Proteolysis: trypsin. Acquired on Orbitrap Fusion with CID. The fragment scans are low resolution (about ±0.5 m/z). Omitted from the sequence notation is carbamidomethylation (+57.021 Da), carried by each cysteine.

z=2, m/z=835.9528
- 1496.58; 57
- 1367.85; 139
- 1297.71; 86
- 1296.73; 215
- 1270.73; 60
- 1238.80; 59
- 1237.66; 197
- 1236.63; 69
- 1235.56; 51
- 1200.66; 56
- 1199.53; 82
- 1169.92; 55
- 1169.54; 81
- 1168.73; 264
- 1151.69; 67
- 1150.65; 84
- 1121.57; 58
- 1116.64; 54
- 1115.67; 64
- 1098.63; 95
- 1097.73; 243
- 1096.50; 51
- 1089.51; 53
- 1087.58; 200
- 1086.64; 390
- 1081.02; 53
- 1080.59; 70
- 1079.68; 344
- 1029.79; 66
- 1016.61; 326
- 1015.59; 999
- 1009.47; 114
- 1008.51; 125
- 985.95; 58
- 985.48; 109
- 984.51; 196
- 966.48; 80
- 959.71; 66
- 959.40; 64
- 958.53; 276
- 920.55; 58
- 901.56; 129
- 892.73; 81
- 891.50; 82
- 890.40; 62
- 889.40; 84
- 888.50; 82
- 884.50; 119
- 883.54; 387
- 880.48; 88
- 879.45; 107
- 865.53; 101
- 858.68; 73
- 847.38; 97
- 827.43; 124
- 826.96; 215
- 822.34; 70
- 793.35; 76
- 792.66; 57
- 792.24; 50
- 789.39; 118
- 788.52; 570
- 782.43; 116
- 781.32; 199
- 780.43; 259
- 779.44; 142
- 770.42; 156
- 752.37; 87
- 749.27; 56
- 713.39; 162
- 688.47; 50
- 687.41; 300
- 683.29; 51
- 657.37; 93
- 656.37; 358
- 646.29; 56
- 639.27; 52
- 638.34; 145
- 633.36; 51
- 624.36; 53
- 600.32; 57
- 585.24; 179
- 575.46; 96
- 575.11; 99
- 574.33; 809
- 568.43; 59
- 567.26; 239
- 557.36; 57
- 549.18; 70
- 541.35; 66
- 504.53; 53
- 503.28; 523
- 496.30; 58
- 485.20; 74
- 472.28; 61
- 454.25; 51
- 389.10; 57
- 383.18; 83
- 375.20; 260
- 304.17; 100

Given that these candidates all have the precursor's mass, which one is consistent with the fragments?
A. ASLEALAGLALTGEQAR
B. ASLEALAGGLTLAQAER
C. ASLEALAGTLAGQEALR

Option B, ASLEALAGGLTLAQAER. Compare the matched b and y ions: 15 for A, 25 for B and 11 for C.

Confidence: almost certain
Identified fragments: {"1015.59": "y10", "574.33": "y5", "788.52": "y7", "503.28": "y4", "1086.64": "y11", "883.54": "b10", "656.37": "b7", "1079.68": "b12-H2O", "1016.61": "y10+i", "687.41": "y6", "958.53": "y9", "1168.73": "b13", "375.20": "y3", "1097.73": "b12", "567.26": "b6-H2O", "826.96": "parent-H2O(2+)", "1296.73": "b14", "1087.58": "y11+i", "984.51": "b11", "585.24": "b6", "713.39": "b8", "770.42": "b9", "638.34": "b7-H2O", "1367.85": "b15", "901.56": "y8", "789.39": "y7+i", "985.48": "b11+i", "865.53": "b10-H2O", "304.17": "y2", "1098.63": "b12+i", "657.37": "b7+i", "752.37": "b9-H2O", "1297.71": "b14+i", "1150.65": "b13-H2O", "383.18": "b4-H2O", "1169.54": "b13+i", "966.48": "b11-H2O", "485.20": "y4-H2O", "1080.59": "b12-H2O+i", "1151.69": "b13-H2O+i", "959.40": "y9+i", "472.28": "b5", "1270.73": "y13", "568.43": "b6-H2O+i", "600.32": "y12(2+)", "639.27": "b7-H2O+i", "454.25": "b5-H2O", "688.47": "y6+i"}